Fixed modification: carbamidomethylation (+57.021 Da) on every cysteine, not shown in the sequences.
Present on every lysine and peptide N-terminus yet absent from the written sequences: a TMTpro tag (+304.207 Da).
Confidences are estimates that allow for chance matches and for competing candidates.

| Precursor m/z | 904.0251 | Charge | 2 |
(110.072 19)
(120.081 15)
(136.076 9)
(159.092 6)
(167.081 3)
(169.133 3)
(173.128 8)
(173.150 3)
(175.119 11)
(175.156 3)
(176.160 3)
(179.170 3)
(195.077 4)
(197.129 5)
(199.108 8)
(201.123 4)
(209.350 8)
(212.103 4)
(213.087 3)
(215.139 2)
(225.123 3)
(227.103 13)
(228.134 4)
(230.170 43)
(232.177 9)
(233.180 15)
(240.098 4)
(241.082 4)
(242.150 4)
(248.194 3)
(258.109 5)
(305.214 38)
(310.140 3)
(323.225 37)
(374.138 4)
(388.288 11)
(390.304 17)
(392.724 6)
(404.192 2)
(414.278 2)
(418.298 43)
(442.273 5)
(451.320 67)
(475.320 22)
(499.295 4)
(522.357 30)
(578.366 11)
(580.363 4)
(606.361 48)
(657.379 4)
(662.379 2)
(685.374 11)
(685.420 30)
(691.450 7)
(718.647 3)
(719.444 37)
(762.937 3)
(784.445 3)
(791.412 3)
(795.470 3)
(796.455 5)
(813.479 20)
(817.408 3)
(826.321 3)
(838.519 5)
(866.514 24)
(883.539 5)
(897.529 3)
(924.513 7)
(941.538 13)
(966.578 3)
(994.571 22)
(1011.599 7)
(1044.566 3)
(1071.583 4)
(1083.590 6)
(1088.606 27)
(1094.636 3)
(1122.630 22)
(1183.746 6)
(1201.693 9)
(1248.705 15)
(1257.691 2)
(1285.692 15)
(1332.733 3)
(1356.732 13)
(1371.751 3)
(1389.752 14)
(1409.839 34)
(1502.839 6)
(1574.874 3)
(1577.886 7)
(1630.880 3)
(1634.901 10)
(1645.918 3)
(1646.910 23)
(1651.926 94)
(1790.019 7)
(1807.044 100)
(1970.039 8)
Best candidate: LGMIFQQYAK, very high, 99%
Molecular formula: C72[13C]14H137N15[15N]4O20S | Backbone bonds with an ion: 9 of 9 | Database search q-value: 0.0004 | Observed mass: 1806.036 Da | Residues the ladder does not order: none
Fragment assignments: Imm-F = 120.081; Imm-Y = 136.076; intact tag = 305.214; a1 = 390.304; int. FQQ = 404.192; b1 = 418.298; y1 = 451.320; b2 = 475.320; y2 = 522.357; a3 = 578.366; b3 = 606.361; y3 = 685.420; a4 = 691.450; b4 = 719.444; y4-H2O = 795.470; y4-NH3 = 796.455; y4 = 813.479; a5 = 838.519; b5 = 866.514; y5-NH3 = 924.513; y5 = 941.538; a6 = 966.578; b6 = 994.571; y6-NH3 = 1071.583; y6 = 1088.606; a7 = 1094.636; b7 = 1122.630; y7 = 1201.693; a8 = 1257.691; b8 = 1285.692; y8 = 1332.733; b9 = 1356.732; y9 = 1389.752; precursor = 1807.044

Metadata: Taxonomy: Python bivittatus. Experimental condition: material: heart ventricle tissue; mixed: pooled feeding timepoints (TMT multiplex). The protein sample was treated with trypsin for digestion. Data acquired on Q Exactive HF-X. Note that fragments of known charge are reported as if singly charged.